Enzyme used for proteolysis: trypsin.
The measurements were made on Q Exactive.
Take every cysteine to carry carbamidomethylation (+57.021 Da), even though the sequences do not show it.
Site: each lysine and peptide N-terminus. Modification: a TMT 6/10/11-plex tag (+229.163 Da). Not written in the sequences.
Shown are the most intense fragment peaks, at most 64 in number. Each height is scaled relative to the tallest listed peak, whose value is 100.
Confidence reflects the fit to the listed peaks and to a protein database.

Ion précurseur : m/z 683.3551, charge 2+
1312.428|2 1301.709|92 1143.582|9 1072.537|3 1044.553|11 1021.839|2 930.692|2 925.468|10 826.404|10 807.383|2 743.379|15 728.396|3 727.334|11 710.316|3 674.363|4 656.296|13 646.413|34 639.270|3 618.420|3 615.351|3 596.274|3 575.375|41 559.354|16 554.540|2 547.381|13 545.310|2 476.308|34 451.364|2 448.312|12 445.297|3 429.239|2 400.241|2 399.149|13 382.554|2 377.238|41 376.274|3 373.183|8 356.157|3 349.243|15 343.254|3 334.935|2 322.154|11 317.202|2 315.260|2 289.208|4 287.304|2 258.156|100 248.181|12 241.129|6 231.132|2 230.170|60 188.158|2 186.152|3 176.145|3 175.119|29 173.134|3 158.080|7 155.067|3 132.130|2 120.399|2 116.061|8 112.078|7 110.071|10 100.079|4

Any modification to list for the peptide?
Yes. Modification entry: oxidation on M9.

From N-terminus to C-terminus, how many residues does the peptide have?
Length: 10 residues.

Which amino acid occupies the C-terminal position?
Residue: arginine (R).

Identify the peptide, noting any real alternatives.
FVVAPGEDM[+15.9949]R (confidence 0.98)

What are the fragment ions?
175.12 y1, 322.15 y2, 377.24 b1, 476.31 b2, 575.38 b3, 646.41 b4, 1044.55 b8, 258.16 y2-64, 373.18 y3-64, 656.30 y6-64, 727.33 y7-64, 826.40 y8-64, 925.47 y9-64, 349.24 a1, 448.31 a2, 547.38 a3, 618.42 a4, 399.15 PGED internal, 230.17 tag ion